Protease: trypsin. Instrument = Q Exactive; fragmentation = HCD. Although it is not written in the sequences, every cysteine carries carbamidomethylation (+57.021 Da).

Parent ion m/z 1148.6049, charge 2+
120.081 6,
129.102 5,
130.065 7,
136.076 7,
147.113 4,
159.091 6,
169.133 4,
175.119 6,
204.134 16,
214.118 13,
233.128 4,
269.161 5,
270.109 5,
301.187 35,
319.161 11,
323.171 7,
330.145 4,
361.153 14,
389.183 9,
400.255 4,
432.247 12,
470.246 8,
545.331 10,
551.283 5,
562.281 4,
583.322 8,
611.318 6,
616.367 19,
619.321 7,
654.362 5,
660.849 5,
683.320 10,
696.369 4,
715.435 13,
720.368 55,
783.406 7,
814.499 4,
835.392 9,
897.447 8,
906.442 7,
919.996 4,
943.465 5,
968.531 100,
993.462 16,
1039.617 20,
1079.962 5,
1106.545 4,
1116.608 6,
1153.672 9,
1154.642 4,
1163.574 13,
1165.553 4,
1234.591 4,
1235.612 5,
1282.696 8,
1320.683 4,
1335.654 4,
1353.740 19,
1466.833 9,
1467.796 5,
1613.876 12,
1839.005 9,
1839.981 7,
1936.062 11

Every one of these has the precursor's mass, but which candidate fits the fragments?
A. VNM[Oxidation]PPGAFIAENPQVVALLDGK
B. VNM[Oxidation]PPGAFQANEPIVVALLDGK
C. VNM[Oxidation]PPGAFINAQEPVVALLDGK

Chosen: A (VNM[Oxidation]PPGAFIAENPQVVALLDGK).

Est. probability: 0.99
What each peak is: 147.11 = y1 +K | 204.13 = y2 +G | 319.16 = y3 +D | 432.25 = y4 +L | 545.33 = y5 +L | 616.37 = y6 +A | 715.44 = y7 +V | 814.50 = y8 +V | 1039.62 = y10 +PQ | 1153.67 = y11 +N | 1282.70 = y12 +E | 1353.74 = y13 +A | 1466.83 = y14 +I | 1613.88 = y15 +F | 1839.01 = y18 +PGA | 920.00 = y18 2+ | 1936.06 = y19 +P | 968.53 = y19 2+ | 214.12 = b2 +VN | 361.15 = b3 +M[Oxidation] | 683.32 = b7 | 943.47 = b9 +FI | 129.10 = y1-H2O | 619.32 = b7-CH4SO | 1116.61 = p-CH4SO 2+ | 323.17 = int PPGA | 583.32 = int PPGAFI | 120.08 = imm F